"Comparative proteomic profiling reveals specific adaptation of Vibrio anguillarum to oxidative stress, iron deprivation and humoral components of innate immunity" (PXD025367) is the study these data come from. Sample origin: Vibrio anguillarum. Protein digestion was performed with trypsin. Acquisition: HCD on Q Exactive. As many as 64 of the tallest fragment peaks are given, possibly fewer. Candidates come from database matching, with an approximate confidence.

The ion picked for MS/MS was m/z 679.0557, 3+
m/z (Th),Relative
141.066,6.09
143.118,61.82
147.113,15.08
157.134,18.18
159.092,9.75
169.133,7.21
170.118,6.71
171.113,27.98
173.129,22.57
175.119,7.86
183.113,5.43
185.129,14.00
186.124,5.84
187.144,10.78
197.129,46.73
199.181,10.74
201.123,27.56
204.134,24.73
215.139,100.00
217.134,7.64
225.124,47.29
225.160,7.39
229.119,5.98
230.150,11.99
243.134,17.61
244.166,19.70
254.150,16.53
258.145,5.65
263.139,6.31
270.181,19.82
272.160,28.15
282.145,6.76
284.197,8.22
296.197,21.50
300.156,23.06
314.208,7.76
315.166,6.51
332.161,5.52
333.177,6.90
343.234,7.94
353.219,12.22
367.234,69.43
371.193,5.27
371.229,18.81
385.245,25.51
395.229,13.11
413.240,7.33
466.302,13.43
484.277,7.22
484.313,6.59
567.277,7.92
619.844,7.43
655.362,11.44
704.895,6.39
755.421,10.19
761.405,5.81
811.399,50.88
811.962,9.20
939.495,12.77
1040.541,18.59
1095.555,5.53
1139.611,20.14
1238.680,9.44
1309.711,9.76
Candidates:
- ELGILTVAVVTKPFSFEGK: almost certain
Modified residues: none
Molecular formula: C96H155N21O27
Calculated monoisotopic mass: 2034.1401 Da
Cleavages seen: 15 of 18
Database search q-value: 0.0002
Protein match: Cell division protein FtsZ (ftsZ, A0A191W611)
Protein's organism: Vibrio anguillarum
Neutral mass: 2034.145 Da
Order not fixed by the main ion series: E1-L2, P13-F14, S15-F16
Peak labels:
215.14,a2
143.12,internal LG-CO
811.40,y7
225.12,b2-H2O
272.16,a3
171.11,internal LG
201.12,internal TV
385.25,a4
204.13,y2
300.16,b3
173.13,internal TV-CO
296.20,internal LTV-H2O
1139.61,y10
270.18,internal VAV
371.23,internal TVAV
1040.54,y9
243.13,b2
147.11,y1
395.23,b4-H2O
939.50,y8
230.15,internal TK
655.36,y12(2+)
755.42,y14(2+)
1309.71,y12
1238.68,y11
811.96,y15(2+)
284.20,internal LGI
567.28,y5
314.21,internal LTV
619.84,y11(2+)
413.24,b4
333.18,y3
282.15,b3-H2O
315.17,y3-H2O
704.90,y13(2+)
186.12,y2-H2O
332.16,internal PFS
183.11,internal TV-H2O